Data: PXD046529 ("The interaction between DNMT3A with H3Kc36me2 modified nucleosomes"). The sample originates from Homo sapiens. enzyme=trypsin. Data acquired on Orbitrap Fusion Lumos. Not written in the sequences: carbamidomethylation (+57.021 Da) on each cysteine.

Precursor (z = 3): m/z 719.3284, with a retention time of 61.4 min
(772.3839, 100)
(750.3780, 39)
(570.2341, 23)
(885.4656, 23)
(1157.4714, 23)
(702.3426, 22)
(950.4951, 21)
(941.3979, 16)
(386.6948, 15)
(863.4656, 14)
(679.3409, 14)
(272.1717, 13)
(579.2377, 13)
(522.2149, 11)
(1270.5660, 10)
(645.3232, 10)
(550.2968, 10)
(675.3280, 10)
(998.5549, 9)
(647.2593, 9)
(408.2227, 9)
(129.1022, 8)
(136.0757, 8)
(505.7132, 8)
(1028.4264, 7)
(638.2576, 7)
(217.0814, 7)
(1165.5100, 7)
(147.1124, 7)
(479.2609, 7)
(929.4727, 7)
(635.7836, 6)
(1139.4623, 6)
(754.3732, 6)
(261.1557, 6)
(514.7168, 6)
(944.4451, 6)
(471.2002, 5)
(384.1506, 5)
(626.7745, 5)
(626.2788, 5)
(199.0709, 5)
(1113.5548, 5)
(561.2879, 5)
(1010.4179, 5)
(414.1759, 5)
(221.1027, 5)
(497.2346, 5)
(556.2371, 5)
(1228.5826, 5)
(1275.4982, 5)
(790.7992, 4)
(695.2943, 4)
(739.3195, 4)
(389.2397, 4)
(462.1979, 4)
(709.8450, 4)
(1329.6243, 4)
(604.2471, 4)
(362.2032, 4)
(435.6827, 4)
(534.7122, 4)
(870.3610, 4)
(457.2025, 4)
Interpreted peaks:
- 147.11: y1
- 261.16: y2
- 408.22: y3
- 479.26: y4
- 550.30: y5
- 679.34: y6
- 750.38: y7
- 863.47: y8
- 950.50: y9
- 1113.55: y10
- 1228.58: y11
- 1329.62: y12
- 414.18: b7 2+
- 522.21: b9 2+
- 647.26: b11 2+
- 739.32: b13 2+
- 129.10: y1-H2O
- 695.29: b6-NH3
- 1275.50: b11-H2O
- 638.26: b11-H2O 2+
- 136.08: Imm-Y
Match: NKHM(ox)NADTDYSIAEAAFNK
P(correct): 98%
Other candidates: none
Molecular formula: C91H138N26O33S
Calculated monoisotopic mass: 2154.9640 Da
Error: -0.3 ppm
Share of listed intensity explained: 31%
Cleavages seen: 12 of 18
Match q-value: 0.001
Source protein: Maltose/maltodextrin-binding periplasmic protein (malE, P0AEX9)
Order taken from the database: N1-D7